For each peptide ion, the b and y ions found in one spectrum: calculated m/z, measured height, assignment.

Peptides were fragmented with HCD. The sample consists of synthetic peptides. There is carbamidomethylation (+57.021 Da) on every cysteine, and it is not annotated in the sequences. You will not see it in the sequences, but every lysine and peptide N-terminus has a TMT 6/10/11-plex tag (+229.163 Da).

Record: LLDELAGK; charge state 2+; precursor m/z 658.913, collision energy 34
343.254[39] b_1
376.276[18] y_1
433.297[16] y_2
456.338[32] b_2
504.334[15] y_3
571.365[100] b_3
617.418[18] y_4
700.408[16] b_4
746.461[87] y_5
813.492[4] b_5
861.488[42] y_6
974.572[22] y_7

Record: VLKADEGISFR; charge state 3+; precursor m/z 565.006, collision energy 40
175.119[100] y_1
322.187[6] y_2
329.239[29] b_1
400.294[11] b_3++
409.219[6] y_3
442.323[11] b_2
493.326[46] b_5++
557.847[20] b_6++
579.325[29] y_5
586.358[63] b_7++
626.348[9] y_9++
642.900[14] b_8++
682.890[17] y_10++
686.416[14] b_9++
708.367[49] y_6
823.394[9] y_7
894.432[11] y_8